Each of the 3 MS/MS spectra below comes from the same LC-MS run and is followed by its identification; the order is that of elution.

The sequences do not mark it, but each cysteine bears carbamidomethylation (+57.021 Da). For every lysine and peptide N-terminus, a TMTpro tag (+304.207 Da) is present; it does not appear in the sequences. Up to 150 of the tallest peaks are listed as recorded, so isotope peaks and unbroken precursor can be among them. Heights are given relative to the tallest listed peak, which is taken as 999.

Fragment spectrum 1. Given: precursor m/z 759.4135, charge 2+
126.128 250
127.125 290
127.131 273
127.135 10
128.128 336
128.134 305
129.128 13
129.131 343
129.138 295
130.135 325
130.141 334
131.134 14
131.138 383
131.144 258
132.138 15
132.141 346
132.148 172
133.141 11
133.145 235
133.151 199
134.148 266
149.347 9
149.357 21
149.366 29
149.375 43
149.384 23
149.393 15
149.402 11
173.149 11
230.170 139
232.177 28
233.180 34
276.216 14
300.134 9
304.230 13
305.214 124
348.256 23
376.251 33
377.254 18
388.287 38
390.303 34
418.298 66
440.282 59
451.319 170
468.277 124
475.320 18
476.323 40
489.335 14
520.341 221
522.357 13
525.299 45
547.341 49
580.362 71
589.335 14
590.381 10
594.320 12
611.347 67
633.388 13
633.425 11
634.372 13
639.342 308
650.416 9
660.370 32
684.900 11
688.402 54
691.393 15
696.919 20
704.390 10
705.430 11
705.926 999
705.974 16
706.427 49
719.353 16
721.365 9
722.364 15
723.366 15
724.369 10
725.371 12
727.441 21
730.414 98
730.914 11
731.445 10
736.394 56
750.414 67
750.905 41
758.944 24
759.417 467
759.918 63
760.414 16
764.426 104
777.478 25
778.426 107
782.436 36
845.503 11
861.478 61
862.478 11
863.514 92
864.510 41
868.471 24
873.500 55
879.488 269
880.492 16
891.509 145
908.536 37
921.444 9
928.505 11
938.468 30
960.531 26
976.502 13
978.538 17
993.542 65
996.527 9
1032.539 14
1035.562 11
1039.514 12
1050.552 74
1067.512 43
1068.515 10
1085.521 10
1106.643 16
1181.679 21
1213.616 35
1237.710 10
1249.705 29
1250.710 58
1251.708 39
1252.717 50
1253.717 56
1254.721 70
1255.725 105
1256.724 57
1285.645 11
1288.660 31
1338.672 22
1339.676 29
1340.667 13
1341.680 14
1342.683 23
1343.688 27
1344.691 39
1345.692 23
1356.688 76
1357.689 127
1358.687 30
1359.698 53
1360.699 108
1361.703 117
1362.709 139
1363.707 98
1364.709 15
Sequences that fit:
- YGNPW(ox)EK, very likely, 90%
Theoretical neutral mass: 1516.8171 Da
Measured neutral mass: 1516.812 Da
Labelled peaks: 126.128 (reporter) | 127.125 (reporter) | 127.131 (reporter) | 127.135 (reporter) | 128.128 (reporter) | 128.134 (reporter) | 129.128 (reporter) | 129.131 (reporter) | 129.138 (reporter) | 130.135 (reporter) | 130.141 (reporter) | 131.134 (reporter) | 131.138 (reporter) | 131.144 (reporter) | 132.138 (reporter) | 132.141 (reporter) | 132.148 (reporter) | 133.141 (reporter) | 133.145 (reporter) | 133.151 (reporter) | 134.148 (reporter) | 305.214 (whole tag) | 440.282 (a1) | 451.319 (y1) | 468.277 (b1) | 525.299 (b2) | 580.362 (y2) | 611.347 (a3) | 639.342 (b3) | 736.394 (b4) | 750.414 (precursor-H2O^2) | 750.905 (precursor-NH3^2) | 759.417 (precursor^2) | 759.918 (precursor^2+i) | 760.414 (precursor^2+2i) | 764.426 (y3-H2O) | 782.436 (y3) | 861.478 (y4-H2O) | 862.478 (y4-H2O+i) | 879.488 (y4) | 880.492 (y4+i) | 921.444 (b5-NH3) | 938.468 (b5) | 976.502 (y5-NH3) | 1032.539 (y6-H2O) | 1039.514 (a6) | 1050.552 (y6) | 1067.512 (b6) | 1068.515 (b6+i)

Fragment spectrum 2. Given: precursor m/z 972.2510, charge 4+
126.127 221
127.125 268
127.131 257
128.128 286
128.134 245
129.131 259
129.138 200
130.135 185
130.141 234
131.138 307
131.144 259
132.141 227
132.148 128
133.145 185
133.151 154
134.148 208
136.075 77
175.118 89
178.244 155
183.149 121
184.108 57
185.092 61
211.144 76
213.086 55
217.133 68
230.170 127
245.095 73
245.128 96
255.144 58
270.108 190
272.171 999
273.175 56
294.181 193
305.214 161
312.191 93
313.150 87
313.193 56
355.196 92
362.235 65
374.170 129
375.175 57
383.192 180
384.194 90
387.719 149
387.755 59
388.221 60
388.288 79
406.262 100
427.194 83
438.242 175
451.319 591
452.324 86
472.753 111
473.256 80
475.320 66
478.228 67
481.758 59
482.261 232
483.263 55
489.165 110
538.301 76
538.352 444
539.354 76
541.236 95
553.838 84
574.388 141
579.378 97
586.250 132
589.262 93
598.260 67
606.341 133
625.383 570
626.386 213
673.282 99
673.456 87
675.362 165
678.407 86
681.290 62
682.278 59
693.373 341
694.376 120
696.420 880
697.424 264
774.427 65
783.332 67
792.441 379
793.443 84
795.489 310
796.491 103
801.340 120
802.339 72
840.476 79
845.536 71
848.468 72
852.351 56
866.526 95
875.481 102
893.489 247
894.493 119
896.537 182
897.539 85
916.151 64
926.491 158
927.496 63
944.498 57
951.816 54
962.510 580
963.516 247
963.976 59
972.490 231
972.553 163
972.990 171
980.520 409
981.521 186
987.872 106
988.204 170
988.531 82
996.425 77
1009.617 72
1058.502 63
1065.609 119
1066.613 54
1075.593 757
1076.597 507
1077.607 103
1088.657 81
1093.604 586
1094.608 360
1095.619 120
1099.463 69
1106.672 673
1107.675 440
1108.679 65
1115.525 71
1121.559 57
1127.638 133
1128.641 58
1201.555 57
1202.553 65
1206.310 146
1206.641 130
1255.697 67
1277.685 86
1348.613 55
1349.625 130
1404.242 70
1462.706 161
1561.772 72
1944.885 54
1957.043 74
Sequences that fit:
- TAESVTSLPSQNNGTTSPDPFESQPLTVASSK, near certain, 99%
Theoretical neutral mass: 3884.9777 Da
Organism: Homo sapiens
Measured neutral mass: 3884.975 Da
Labelled peaks: 126.127 (reporter) | 127.125 (reporter) | 127.131 (reporter) | 128.128 (reporter) | 128.134 (reporter) | 129.131 (reporter) | 129.138 (reporter) | 130.135 (reporter) | 130.141 (reporter) | 131.138 (reporter) | 131.144 (reporter) | 132.141 (reporter) | 132.148 (reporter) | 133.145 (reporter) | 133.151 (reporter) | 134.148 (reporter) | 183.149 (int. LP-CO) | 185.092 (int. PS) | 211.144 (int. LP) | 213.086 (int. PD) | 217.133 (int. PF-CO) | 245.128 (int. PF) | 294.181 (int. PLT-H2O) | 305.214 (whole tag) | 312.191 (int. PLT) | 313.150 (int. PSQ) | 374.170 (int. PFE) | 375.175 (int. PFE+i) | 406.262 (b1) | 427.194 (int. PSQN) | 451.319 (y1) | 452.324 (y1+i) | 538.352 (y2) | 539.354 (y2+i) | 541.236 (int. PSQNN) | 553.838 (y8^2) | 586.250 (int. PDPFE) | 589.262 (int. PFESQ) | 598.260 (int. PSQNNG) | 606.341 (b3) | 625.383 (y3) | 626.386 (y3+i) | 673.282 (int. PDPFES) | 675.362 (b4-H2O) | 678.407 (y4-H2O) | 693.373 (b4) | 694.376 (b4+i) | 696.420 (y4) | 697.424 (y4+i) | 774.427 (b5-H2O) | 792.441 (b5) | 793.443 (b5+i) | 795.489 (y5) | 796.491 (y5+i) | 875.481 (b6-H2O) | 893.489 (b6) | 894.493 (b6+i) | 896.537 (y6) | 897.539 (y6+i) | 962.510 (b7-H2O) | 963.516 (b7-H2O+i) | 980.520 (b7) | 981.521 (b7+i) | 1009.617 (y7) | 1065.609 (a8) | 1066.613 (a8+i) | 1075.593 (b8-H2O) | 1076.597 (b8-H2O+i) | 1077.607 (b8-H2O+2i) | 1088.657 (y8-H2O) | 1093.604 (b8) | 1094.608 (b8+i) | 1095.619 (b8+2i) | 1106.672 (y8) | 1107.675 (y8+i) | 1108.679 (y8+2i) | 1277.685 (b10)

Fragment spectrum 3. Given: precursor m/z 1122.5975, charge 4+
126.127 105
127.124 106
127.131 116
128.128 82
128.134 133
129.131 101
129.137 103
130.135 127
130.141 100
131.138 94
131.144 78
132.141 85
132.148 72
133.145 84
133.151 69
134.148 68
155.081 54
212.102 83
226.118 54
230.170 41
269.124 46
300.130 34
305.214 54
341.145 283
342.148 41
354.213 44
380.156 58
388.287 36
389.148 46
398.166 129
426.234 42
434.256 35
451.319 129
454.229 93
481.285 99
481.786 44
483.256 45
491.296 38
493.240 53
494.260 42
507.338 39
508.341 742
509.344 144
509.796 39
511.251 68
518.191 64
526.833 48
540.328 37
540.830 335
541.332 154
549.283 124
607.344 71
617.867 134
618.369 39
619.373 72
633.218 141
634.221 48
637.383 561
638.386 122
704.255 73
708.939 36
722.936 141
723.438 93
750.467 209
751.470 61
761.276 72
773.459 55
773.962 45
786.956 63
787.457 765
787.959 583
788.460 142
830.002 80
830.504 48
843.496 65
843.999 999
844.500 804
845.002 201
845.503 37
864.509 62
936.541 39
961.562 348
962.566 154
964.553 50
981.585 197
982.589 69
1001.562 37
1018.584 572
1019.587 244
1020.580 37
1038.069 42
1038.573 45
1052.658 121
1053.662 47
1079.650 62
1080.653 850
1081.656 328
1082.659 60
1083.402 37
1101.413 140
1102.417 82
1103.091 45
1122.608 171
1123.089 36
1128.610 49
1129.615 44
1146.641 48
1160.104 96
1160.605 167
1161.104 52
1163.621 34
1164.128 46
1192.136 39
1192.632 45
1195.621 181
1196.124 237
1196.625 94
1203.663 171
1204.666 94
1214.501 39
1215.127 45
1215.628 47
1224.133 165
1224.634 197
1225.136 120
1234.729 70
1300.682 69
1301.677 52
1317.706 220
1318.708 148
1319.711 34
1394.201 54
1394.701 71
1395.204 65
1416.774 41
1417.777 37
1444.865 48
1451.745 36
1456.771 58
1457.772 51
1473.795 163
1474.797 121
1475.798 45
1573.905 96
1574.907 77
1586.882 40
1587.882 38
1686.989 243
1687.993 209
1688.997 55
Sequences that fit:
- EDKVPGPLEIPSGM(ox)EDAGPGADIIGVNGQGPNLEGK picked at isotope +1, near certain, 99%
Theoretical neutral mass: 4485.3519 Da
Organism: Homo sapiens
Measured neutral mass: 4486.361 Da (M+1 peak)
Labelled peaks: 126.127 (reporter) | 127.124 (reporter) | 127.131 (reporter) | 128.128 (reporter) | 128.134 (reporter) | 129.131 (reporter) | 129.137 (reporter) | 130.135 (reporter) | 130.141 (reporter) | 131.138 (reporter) | 131.144 (reporter) | 132.141 (reporter) | 132.148 (reporter) | 133.145 (reporter) | 133.151 (reporter) | 134.148 (reporter) | 155.081 (int. PG) | 212.102 (int. PN) | 226.118 (int. AGP) | 269.124 (int. GPN) | 300.130 (int. NGQ) | 305.214 (whole tag) | 341.145 (int. DAGP) | 342.148 (int. DAGP+i) | 389.148 (int. PSGM(ox)) | 434.256 (b1) | 451.319 (y1) | 454.229 (int. PNLE) | 481.285 (y6^2) | 481.786 (y6^2+i) | 491.296 (b3^2) | 494.260 (int. PGPLE) | 508.341 (y2) | 509.344 (y2+i) | 509.796 (y7^2) | 511.251 (int. PNLEG) | 518.191 (int. PSGM(ox)E) | 540.830 (b4^2) | 541.332 (b4^2+i) | 549.283 (b2) | 607.344 (int. PGPLEI) | 617.867 (b6^2) | 618.369 (b6^2+i) | 619.373 (y3-H2O) | 633.218 (int. PSGM(ox)ED) | 634.221 (int. PSGM(ox)ED+i) | 637.383 (y3) | 638.386 (y3+i) | 722.936 (b8^2) | 723.438 (b8^2+i) | 750.467 (y4) | 751.470 (y4+i) | 787.457 (b9^2) | 787.959 (b9^2+i) | 788.460 (b9^2+2i) | 843.999 (b10^2) | 844.500 (b10^2+i) | 845.002 (b10^2+2i) | 845.503 (b10^2+3i) | 864.509 (y5) | 961.562 (y6) | 962.566 (y6+i) | 964.553 (b13^2) | 981.585 (b3) | 982.589 (b3+i) | 1001.562 (y7-NH3) | 1018.584 (y7) | 1019.587 (y7+i) | 1038.069 (b14^2) | 1038.573 (b14^2+i) | 1052.658 (a4) | 1053.662 (a4+i) | 1080.653 (b4) | 1081.656 (b4+i) | 1082.659 (b4+2i) | 1146.641 (y8) | 1160.104 (b16^2) | 1160.605 (b16^2+i) | 1161.104 (b16^2+2i) | 1195.621 (b17^2) | 1196.124 (b17^2+i) | 1196.625 (b17^2+2i) | 1203.663 (y9) | 1204.666 (y9+i) | 1215.127 (b18-H2O^2) | 1215.628 (b18-H2O^2+i) | 1224.133 (b18^2) | 1224.634 (b18^2+i) | 1225.136 (b18^2+2i) | 1234.729 (b6) | 1300.682 (y10-NH3) | 1301.677 (y10-NH3+i) | 1317.706 (y10) | 1318.708 (y10+i) | 1319.711 (y10+2i) | 1394.201 (b22^2) | 1394.701 (b22^2+i) | 1395.204 (b22^2+2i) | 1416.774 (y11) | 1417.777 (y11+i) | 1444.865 (b8) | 1456.771 (y12-NH3) | 1457.772 (y12-NH3+i) | 1473.795 (y12) | 1474.797 (y12+i) | 1475.798 (y12+2i) | 1573.905 (b9) | 1574.907 (b9+i) | 1586.882 (y13) | 1587.882 (y13+i) | 1686.989 (b10) | 1687.993 (b10+i) | 1688.997 (b10+2i)

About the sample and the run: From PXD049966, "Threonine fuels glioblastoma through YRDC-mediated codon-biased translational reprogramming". The sample under study is from Homo sapiens. The study asks how threonine and the tRNA t6A-modifying enzyme YRDC support elevated translation in glioblastoma stem cells. Proteomes of patient-derived glioblastoma stem cells grown in control or threonine-altered medium were compared using multiplexed TMTpro labelling. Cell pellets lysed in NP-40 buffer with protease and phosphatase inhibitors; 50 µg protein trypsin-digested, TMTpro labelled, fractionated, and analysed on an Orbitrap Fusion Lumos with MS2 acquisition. Experimental condition: strain: GSC456; material: glioblastoma stem cells; health: glioblastoma; fraction: 04. The sample was digested using trypsin. Acquisition details: instrument Orbitrap Fusion Lumos, fragmentation HCD.